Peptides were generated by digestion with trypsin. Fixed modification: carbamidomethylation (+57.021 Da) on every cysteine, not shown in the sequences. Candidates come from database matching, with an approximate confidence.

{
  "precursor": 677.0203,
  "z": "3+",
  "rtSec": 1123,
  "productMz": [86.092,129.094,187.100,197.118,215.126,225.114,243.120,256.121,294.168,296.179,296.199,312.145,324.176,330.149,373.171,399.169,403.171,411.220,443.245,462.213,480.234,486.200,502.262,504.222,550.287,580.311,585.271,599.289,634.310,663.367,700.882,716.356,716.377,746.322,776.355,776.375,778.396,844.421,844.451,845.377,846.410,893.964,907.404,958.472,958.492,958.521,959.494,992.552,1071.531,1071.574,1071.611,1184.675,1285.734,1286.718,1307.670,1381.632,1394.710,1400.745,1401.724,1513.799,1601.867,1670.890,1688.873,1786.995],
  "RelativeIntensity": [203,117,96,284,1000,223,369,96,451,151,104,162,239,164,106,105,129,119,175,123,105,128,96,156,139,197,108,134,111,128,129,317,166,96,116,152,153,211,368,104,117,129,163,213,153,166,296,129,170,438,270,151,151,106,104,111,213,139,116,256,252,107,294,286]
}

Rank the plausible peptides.
EIVSSLDTILLEHGIDFK
Est. probability: 99%

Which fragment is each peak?
y9 1071.574
y15++ 844.451
y16 1786.995
b10 1071.611
y13 1513.799
LDTI internal 443.245
y6 716.377
b9 958.521
y8 958.492
b11 1184.675
y11 1285.734
y12 1400.745
y12++ 700.882
y16++ 893.964
b4-H2O 411.220
y15-NH3 1670.890
y11 13C 1286.718